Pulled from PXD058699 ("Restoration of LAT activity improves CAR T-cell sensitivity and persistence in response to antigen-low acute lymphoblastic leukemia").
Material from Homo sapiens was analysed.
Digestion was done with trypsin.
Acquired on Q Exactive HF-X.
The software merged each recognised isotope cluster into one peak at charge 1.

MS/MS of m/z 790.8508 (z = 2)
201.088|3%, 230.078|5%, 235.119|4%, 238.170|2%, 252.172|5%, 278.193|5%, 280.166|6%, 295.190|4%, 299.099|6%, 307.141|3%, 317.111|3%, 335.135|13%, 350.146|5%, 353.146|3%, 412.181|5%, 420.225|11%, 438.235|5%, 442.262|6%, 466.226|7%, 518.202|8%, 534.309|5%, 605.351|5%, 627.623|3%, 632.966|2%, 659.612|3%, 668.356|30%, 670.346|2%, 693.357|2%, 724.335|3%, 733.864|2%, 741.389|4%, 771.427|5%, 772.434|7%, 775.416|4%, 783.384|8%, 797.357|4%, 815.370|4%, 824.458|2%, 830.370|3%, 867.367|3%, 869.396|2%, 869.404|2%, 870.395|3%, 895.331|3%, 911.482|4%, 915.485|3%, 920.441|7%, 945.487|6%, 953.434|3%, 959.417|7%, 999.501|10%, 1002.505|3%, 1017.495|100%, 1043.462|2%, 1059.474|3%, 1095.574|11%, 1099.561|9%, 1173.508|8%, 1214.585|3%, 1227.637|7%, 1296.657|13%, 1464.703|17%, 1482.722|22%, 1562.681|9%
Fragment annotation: 238.170 y(2) +SK(+4), 295.190 y(3) +G, 442.262 y(4) +F, 668.356 y(6) +PE, 783.384 y(7) +D, 920.441 y(8) +H, 1017.495 y(9) +P, 1227.637 y(11) +PI, 1296.657 y(12)-H3PO4, 353.146 b(4)-H3PO4, 466.226 b(5)-H3PO4, 815.370 b(8)-H3PO4, 895.331 b(8)-H2O, 235.119 PH internal, 350.146 PHD internal
Suggested sequence: EGS(ph)PIPHDPEFGSK(+4)
Confidence: 0.99
Other contenders: -
Calculated mass: 1579.6858 Da | Intensity explained: 43% | Bonds covered: 8 of 13 | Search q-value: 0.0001 | Observed mass: 1579.687 Da